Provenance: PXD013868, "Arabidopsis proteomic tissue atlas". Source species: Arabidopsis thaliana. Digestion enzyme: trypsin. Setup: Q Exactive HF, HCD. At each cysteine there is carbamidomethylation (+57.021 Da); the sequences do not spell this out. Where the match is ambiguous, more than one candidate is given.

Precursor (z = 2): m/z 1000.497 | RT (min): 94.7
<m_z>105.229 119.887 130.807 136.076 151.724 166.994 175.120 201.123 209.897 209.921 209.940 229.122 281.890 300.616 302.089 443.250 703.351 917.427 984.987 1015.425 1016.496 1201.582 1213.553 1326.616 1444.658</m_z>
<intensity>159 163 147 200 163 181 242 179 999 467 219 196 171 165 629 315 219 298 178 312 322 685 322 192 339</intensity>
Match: LTVEIDQGGAVDVNDDLAR
Assignment confidence: 90%
Modifications: none | Chemical formula: C83H138N24O33 | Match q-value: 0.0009 | Measured neutral mass: 1998.979 Da | Order taken from the database: L1-E4, D6-Q7, G8-A10, D12-V13, N14-A18
Annotation: y1 at 175.120, b4 at 443.250, y6 at 703.351, y8 at 917.427, y9 at 1016.496, y12 at 1201.582, y14 at 1444.658